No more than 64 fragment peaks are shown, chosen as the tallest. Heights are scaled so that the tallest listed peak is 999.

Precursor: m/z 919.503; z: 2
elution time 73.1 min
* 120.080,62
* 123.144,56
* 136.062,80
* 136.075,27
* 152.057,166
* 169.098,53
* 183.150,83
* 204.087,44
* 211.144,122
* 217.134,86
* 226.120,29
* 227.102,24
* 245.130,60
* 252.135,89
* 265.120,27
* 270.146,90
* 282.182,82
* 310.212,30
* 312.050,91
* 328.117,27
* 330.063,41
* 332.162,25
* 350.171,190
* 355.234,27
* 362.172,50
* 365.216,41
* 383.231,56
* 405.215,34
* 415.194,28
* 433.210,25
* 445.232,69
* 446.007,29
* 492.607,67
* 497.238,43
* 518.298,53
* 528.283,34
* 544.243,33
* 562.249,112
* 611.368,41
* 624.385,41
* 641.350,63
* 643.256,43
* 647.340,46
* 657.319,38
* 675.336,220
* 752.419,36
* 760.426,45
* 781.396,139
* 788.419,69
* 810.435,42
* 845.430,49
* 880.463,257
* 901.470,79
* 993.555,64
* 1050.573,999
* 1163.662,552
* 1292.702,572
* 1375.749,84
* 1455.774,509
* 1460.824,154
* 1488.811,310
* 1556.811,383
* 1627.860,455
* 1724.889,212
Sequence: LPATYEIGIVRQFPFS
Posterior probability: 99%
Other candidates: n/a
Mods: none
Formula: C88H132N20O23
Calculated monoisotopic mass: 1836.9774 Da
Bond coverage: 12 of 15
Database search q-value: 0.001
Protein match: Polyamine-transporting ATPase 13A3 (ATP13A3, Q9H7F0)
Position in protein: 614-629
Species: Homo sapiens
Order taken from the database: R11-Q12, P14-S16
Identified fragments: 120.08 (imm(F)), 136.08 (imm(Y)), 169.10 (PA internal), 183.15 (a2), 211.14 (b2), 217.13 (FP-CO internal), 245.13 (FP internal), 252.14 (PAT-H2O internal), 265.12 (TY internal), 270.15 (PAT internal), 282.18 (b3), 332.16 (y3-H2O), 350.17 (y3), 355.23 (a4), 365.22 (b4-H2O), 383.23 (b4), 433.21 (PATY internal), 497.24 (y4), 528.28 (b5-H2O), 562.25 (PATYE internal), 647.34 (a6), 657.32 (b6-H2O), 675.34 (b6), 760.43 (a7), 781.40 (y6), 788.42 (b7), 845.43 (b8), 880.46 (y7), 993.56 (y8), 1050.57 (y9), 1163.66 (y10), 1292.70 (y11), 1455.77 (y12), 1460.82 (a13), 1488.81 (b13), 1556.81 (y13), 1627.86 (y14), 1724.89 (y15)

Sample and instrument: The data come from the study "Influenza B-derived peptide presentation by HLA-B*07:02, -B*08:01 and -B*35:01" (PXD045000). This sample is of Homo sapiens origin. Sample conditions: strain: C1R.B*35:01; material: B-lymphoblastoid cells; genotype: transfected with HLA-B*35:01; treatment: uninfected; extract: HLA class I peptides immunopurified with W6/32 antibody; fraction: pool 3. These peptides were analyzed without prior protease digestion. The spectra were recorded on Q Exactive.